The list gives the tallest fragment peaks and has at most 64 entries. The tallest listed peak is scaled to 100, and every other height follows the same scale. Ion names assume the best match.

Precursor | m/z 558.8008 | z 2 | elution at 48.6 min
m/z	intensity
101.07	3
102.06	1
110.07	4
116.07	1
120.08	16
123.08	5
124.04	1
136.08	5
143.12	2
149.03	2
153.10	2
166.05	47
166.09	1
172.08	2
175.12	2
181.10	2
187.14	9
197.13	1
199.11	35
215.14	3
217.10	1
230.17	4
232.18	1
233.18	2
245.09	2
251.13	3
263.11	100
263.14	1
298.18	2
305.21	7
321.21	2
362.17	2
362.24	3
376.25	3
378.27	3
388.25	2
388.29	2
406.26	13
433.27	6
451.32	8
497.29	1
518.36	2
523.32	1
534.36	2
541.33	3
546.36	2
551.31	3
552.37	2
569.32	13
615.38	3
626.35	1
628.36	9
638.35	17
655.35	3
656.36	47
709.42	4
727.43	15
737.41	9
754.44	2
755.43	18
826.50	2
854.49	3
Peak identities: 166.05 [y1 +M[Oxidation]], 263.11 [y2 +P], 362.17 [y3 +V], 406.26 [b1 +[TMTpro]-T], 569.32 [b2 +Y], 656.36 [b3 +S], 755.43 [b4 +V], 854.49 [b5 +V], 102.06 [y1-CH4SO], 199.11 [y2-CH4SO], 245.09 [y2-H2O], 298.18 [y3-CH4SO], 551.31 [b2-H2O], 638.35 [b3-H2O], 737.41 [b4-H2O], 378.27 [a1], 541.33 [a2], 628.36 [a3], 727.43 [a4], 826.50 [a5], 197.13 [int(VP)], 136.08 [immonium Y], 305.21 [whole tag]
Rank 1: [TMTpro]-TYSVVPM[Oxidation] (high)
Modifications: a TMTpro tag on the N-terminus and oxidation on M7 | Intensity explained: 76% | Backbone bonds with an ion: 6 of 6 | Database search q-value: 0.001 | Termini: one end was not made by the enzyme | Stretches of unproven order: none

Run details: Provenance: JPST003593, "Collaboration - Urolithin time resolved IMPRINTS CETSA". The sample was sourced from Homo sapiens. Proteins were digested with trypsin. Fragmentation: HCD; instrument: Q Exactive.